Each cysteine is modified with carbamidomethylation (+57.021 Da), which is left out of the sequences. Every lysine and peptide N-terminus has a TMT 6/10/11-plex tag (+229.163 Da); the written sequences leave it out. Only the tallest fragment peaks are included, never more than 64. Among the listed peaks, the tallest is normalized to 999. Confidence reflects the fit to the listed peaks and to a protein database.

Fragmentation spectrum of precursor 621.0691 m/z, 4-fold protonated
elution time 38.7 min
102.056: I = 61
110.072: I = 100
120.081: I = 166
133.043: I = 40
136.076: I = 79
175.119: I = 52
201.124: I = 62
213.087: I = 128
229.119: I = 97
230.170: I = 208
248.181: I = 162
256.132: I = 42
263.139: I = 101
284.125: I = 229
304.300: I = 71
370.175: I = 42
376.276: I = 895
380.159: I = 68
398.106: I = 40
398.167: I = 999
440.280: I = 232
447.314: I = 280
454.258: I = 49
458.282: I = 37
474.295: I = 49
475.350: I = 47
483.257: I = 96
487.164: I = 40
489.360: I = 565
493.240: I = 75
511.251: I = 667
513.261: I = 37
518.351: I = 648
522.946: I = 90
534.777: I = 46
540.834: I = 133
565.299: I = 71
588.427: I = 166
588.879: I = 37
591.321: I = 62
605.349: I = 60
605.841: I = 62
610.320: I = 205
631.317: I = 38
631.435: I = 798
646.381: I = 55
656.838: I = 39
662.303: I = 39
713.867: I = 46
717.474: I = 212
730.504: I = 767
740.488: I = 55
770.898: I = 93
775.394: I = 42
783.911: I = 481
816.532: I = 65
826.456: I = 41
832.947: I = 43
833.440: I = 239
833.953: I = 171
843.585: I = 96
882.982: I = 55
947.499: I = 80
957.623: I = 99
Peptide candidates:
1. GAMVTHQNIMNDCSGFIK | probable
Elemental formula: C100[13C]8H175N27[15N]2O31S3 | Theoretical neutral mass: 2480.2380 Da | Bond coverage: 7 of 17 | Protein match: Long-chain-fatty-acid--CoA ligase 1 (Acsl1, P18163) | Residues whose order the peaks leave open: G1-H6, Q7-N8, D12-F16
Matched peaks:
* 376.276 = y1
* 489.360 = y2
* 826.456 = b6
* 534.777 = b8++
* 591.321 = b9++
* 656.838 = b10++
* 713.867 = b11++
* 110.072 = immonium H
* 120.081 = immonium F
* 133.043 = immonium C(cam)
* 230.170 = cleaved tag

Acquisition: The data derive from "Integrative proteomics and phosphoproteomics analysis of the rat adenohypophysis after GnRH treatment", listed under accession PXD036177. The biological material was derived from Rattus norvegicus. The study asks how gonadotropin-releasing hormone (GnRH) stimulation changes protein abundance and protein phosphorylation in the rat adenohypophysis, in relation to FSH synthesis and secretion. Male rats received a GnRH analog (gonadorelin) or served as negative controls, three pooled replicates per group. Samples were TMT-labelled, combined, fractionated by high-pH HPLC and analysed for the proteome and an IMAC-enriched phosphoproteome. Sample details: material: adenohypophysis; multiplexed conditions: negative control and GnRH (gonadorelin) treated. Protease used: trypsin. Mass spectrometer Q Exactive HF, fragmentation HCD.